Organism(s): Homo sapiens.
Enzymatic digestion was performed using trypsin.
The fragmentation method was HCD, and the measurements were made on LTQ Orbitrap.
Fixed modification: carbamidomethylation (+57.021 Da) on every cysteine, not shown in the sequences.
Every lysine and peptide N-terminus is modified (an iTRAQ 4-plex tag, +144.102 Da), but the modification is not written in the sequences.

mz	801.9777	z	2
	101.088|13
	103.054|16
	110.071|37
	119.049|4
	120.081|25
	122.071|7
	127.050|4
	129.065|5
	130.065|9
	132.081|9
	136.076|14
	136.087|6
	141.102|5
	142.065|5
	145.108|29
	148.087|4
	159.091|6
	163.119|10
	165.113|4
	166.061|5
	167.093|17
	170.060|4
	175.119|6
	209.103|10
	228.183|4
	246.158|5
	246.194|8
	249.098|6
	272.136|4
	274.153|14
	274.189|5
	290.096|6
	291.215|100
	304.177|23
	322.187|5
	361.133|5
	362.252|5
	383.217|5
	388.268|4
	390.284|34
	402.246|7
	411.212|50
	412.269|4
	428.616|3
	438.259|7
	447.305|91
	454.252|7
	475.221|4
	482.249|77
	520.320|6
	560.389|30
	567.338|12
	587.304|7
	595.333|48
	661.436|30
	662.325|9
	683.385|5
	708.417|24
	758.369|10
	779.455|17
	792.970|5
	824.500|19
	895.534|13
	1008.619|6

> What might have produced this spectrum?
EHALLAYTLGVK
Probability: 99%

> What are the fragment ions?
110.071: Imm-H | 136.076: Imm-Y | 145.108: whole tag | 209.103: int. HA | 246.158: a1+ | 274.153: b1+ | 274.189: y1-NH3+ | 291.215: y1+ | 322.187: int. HAL | 383.217: a2+ | 390.284: y2+ | 411.212: b2+ | 447.305: y3+ | 454.252: a3+ | 482.249: b3+ | 560.389: y4+ | 567.338: a4+ | 595.333: b4+ | 661.436: y5+ | 708.417: b5+ | 779.455: b6+ | 792.970: p-H2O++ | 824.500: y6+ | 895.534: y7+ | 1008.619: y8+

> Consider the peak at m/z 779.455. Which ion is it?
The peak at m/z 779.455 is the ion b6+, which here means the first 6 residues (EHALLA), charge 1+.